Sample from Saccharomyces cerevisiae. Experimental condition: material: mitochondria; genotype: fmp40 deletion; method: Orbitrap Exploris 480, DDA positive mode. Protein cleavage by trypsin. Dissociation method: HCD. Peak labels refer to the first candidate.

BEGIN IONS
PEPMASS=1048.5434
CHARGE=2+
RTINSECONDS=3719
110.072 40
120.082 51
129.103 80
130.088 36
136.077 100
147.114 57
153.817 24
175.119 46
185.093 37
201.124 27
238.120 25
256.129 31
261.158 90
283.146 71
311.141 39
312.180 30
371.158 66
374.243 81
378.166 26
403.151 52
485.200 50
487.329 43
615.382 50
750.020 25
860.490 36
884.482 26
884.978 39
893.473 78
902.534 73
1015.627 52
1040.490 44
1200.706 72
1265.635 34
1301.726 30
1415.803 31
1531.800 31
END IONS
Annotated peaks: [(120.08, "immonium F"), (129.10, "y1-H2O"), (130.09, "y1-NH3"), (136.08, "immonium Y"), (147.11, "y1"), (185.09, "internal-PS"), (201.12, "internal-LS"), (261.16, "y2"), (283.15, "a2"), (311.14, "b2"), (371.16, "internal-PSAD"), (374.24, "y3"), (485.20, "internal-PSADN"), (487.33, "y4"), (615.38, "y5"), (884.48, "y17-H2O++"), (884.98, "y17-NH3++"), (893.47, "y17++"), (902.53, "y8"), (1015.63, "y9"), (1200.71, "y11"), (1415.80, "y13")]
Peptide call: YFPSADNTGQLSSLQILNK [very strong, 99%]
Modifications: none | Molecular formula: C93H146N24O31 | Calculated monoisotopic mass: 2095.0586 Da | Mass error: +6.5 ppm | Explained intensity: 72% | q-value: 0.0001 | Protein: Lysine--tRNA ligase, mitochondrial (MSK1, P32048) | Position in protein: 418-436 | Organism: Saccharomyces cerevisiae